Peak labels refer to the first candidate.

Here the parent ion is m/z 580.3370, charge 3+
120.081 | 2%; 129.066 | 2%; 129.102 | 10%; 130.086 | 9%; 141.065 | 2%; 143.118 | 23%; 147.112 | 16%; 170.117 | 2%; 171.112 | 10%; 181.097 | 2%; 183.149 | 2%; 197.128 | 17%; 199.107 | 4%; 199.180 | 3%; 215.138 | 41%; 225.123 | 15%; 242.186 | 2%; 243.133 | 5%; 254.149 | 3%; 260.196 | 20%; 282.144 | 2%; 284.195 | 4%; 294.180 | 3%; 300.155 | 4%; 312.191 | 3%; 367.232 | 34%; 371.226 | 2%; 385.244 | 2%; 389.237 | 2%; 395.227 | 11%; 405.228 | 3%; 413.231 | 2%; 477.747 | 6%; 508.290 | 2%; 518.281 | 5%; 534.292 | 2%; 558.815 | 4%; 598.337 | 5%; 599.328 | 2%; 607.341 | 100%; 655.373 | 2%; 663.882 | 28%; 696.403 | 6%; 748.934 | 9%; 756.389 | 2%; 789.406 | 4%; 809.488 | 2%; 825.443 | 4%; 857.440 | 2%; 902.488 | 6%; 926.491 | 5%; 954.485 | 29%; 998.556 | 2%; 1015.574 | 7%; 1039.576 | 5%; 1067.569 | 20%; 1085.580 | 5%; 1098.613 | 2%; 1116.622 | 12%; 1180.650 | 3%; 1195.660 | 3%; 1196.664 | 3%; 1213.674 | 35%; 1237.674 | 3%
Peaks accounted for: y(1) at 147.112, y(2) at 260.196, y(3) at 389.237, y(4) at 518.281, y(6) at 789.406, y(7) at 902.488, y(8) at 1015.574, y(8)(2+) at 508.290, y(9) at 1116.622, y(9)(2+) at 558.815, y(10) at 1213.674, y(10)(2+) at 607.341, y(11)(2+) at 663.882, y(13)(2+) at 748.934, b(2) at 243.133, b(3) at 300.155, y(1)-H2O at 129.102, y(1)-NH3 at 130.086, y(2)-H2O at 242.186, y(3)-H2O at 371.226, y(8)-NH3 at 998.556, y(9)-H2O at 1098.613, y(10)-H2O at 1195.660, y(10)-H2O(2+) at 598.337, y(11)-NH3(2+) at 655.373, b(2)-H2O at 225.123, b(3)-H2O at 282.144, b(4)-H2O at 395.227, a(2) at 215.138, int LG-CO at 143.118, int LG at 171.112, int PT-H2O at 181.097, int PT at 199.107, int LGI at 284.195, int IPT-H2O at 294.180, int IPT at 312.191, int PTIIRD at 696.403, y(10)-H2O+i at 1196.664
Proposed peptide: ELGIIPTIIRDEELK
Confidence in the match: confident, 99%
Elemental formula: C78H135N19O25
Calculated monoisotopic mass: 1737.9877 Da
Error: +0.9 ppm
Bonds covered: 12 of 14
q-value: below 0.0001
Taxon: Homo sapiens

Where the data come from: The sample was obtained from Homo sapiens. Experimental condition: material: brain tissue, Brodmann area 39; extract: sarkosyl-insoluble fraction; clinical group: progressive supranuclear palsy. Protease for the digest: trypsin. The peptide ions were fragmented by HCD; the mass spectrometer was Q Exactive HF.